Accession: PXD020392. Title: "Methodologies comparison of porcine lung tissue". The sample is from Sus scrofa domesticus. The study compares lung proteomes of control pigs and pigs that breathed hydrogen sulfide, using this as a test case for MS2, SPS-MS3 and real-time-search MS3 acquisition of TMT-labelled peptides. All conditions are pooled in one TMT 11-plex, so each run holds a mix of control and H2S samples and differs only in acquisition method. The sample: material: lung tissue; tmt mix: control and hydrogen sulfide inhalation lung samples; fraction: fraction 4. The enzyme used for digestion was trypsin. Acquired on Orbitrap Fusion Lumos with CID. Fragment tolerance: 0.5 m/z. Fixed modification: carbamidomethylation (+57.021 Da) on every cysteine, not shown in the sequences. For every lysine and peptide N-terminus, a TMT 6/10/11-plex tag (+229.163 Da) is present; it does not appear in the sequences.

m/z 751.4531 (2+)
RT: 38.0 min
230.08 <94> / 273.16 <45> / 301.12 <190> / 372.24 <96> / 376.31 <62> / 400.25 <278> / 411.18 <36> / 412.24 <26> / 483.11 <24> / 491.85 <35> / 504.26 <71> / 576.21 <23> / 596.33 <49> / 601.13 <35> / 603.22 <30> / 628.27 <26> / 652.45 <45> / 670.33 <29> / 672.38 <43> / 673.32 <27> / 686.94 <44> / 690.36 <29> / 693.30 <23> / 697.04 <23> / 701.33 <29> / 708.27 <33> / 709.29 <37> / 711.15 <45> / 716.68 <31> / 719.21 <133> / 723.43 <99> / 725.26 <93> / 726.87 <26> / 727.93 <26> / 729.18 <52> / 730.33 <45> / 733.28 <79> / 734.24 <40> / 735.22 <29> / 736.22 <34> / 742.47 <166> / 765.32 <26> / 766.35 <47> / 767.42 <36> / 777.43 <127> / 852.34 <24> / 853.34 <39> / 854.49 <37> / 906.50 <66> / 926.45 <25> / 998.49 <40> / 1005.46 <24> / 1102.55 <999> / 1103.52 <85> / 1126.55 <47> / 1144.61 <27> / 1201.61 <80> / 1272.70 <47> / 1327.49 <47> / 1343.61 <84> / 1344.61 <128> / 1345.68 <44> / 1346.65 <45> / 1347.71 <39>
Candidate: AVPVESSVQK [very high, 99%]
Mods: only the fixed ones; Elemental formula: C61[13C]8H118N14[15N]2O20; Precursor mass error: -0.1 ppm; Matched intensity: 58%; Bond coverage: 9 of 9; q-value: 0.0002
Marked peaks:
1102.55,y_8
400.25,b_2
301.12,b_1
742.47,p-18^2
777.43,y_5
372.24,a_2
725.26,b_5
1103.52,y_8 M+1
1201.61,y_9
504.26,y_2
906.50,y_6
376.31,y_1
596.33,b_4
1126.55,b_9
273.16,a_1
672.38,y_4-18
998.49,b_8
603.22,y_3
690.36,y_4
1005.46,y_7